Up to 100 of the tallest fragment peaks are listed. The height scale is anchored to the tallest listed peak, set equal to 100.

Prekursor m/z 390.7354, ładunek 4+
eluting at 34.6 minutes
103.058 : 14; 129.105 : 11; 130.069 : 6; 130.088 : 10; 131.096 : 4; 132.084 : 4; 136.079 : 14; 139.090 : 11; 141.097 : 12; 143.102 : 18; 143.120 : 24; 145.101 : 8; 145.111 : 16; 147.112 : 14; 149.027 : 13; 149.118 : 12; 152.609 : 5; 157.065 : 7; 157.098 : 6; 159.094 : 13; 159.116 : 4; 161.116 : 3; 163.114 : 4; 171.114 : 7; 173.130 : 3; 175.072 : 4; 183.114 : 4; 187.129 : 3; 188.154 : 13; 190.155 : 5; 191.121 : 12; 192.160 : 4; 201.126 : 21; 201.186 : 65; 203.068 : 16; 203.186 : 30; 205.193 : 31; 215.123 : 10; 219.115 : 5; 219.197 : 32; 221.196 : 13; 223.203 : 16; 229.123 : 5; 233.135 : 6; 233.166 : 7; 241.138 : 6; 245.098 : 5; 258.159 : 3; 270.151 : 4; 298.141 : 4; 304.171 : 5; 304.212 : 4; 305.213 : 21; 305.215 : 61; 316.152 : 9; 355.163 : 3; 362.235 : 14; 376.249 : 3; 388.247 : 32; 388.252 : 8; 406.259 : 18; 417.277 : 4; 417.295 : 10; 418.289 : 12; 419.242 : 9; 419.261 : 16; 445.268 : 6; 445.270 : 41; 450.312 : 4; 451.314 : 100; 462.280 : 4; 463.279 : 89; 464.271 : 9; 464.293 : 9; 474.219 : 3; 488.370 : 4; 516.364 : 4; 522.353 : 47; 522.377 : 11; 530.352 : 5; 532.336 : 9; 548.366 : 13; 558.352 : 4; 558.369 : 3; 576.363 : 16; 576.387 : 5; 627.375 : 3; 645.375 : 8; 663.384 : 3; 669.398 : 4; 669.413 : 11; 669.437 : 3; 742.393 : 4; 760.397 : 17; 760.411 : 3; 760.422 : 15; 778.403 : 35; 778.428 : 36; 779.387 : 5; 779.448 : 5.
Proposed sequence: (itraq8)-TGISDIFAK(itraq8)
Estimated confidence: almost certain, 99%
Molecular formula: C57[13C]14H118N16[15N]2O20
Monoisotopic mass: 1558.9180 Da
Intensity explained: 30%
Protein: Nucleolin (NCL, A0ABI7ZIZ4)
Residues: 369-377
Peaks accounted for:
intact tag 305.213
b1 406.259
b2-H2O 445.270
y1 451.314
b2 463.279
y2 522.353
a3 548.366
b3-H2O 558.352
b3 576.363
y3 669.413
b5-H2O 760.411
b5 778.428

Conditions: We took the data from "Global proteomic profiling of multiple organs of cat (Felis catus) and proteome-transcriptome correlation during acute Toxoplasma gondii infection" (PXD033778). In terms of species, the sample is from Felis catus. Conditions of this sample: time: 7 days post-infection. Enzyme: trypsin. The instrument in this experiment was TripleTOF 5600.